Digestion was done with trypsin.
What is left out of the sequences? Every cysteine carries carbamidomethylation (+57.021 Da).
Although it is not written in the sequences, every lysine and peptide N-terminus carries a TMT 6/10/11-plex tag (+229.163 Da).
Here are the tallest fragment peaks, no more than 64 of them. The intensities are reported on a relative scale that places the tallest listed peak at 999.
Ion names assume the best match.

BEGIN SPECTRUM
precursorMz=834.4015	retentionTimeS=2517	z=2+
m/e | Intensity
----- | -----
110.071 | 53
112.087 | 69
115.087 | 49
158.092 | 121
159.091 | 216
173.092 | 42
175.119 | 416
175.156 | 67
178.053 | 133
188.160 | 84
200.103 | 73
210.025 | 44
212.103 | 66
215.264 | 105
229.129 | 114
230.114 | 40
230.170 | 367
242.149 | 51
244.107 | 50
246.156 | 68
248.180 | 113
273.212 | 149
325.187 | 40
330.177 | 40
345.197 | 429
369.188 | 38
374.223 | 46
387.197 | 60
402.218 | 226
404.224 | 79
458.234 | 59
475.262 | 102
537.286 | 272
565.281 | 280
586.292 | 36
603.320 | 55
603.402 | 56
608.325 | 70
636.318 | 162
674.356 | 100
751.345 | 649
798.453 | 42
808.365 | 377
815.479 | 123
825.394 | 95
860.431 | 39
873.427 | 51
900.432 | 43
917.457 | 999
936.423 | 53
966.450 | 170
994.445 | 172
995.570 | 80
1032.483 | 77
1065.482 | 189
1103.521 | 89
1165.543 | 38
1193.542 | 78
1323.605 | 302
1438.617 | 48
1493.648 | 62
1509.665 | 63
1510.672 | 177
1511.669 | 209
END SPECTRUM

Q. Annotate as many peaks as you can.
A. y1 at 175.119, y2 at 246.156, y4 at 404.224, y5 at 475.262, y6 at 603.320, y7 at 674.356, y8 at 860.431, y9 at 917.457, y10 at 1032.483, y11 at 1103.521, y13 at 1323.605, b1 at 345.197, b2 at 402.218, b3 at 565.281, b4 at 636.318, b5 at 751.345, b6 at 808.365, b7 at 994.445, b8 at 1065.482, b9 at 1193.542, y1-NH3 at 158.092, y2-NH3 at 229.129, y3-NH3 at 330.177, y4-NH3 at 387.197, y5-NH3 at 458.234, y6-NH3 at 586.292, y9-NH3 at 900.432, a2 at 374.223, a3 at 537.286, a4 at 608.325, a7 at 966.450, a9 at 1165.543, parent-H2O++ at 825.394, internal TA at 173.092, internal AQ at 200.103, internal AGT-H2O at 212.103, internal AGT at 230.114, internal GW at 244.107, imm(R-NH3) at 112.087, imm(W) at 159.091, cleaved tag at 230.170

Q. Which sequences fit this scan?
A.
  DGYADGWAQAGTAR (99%)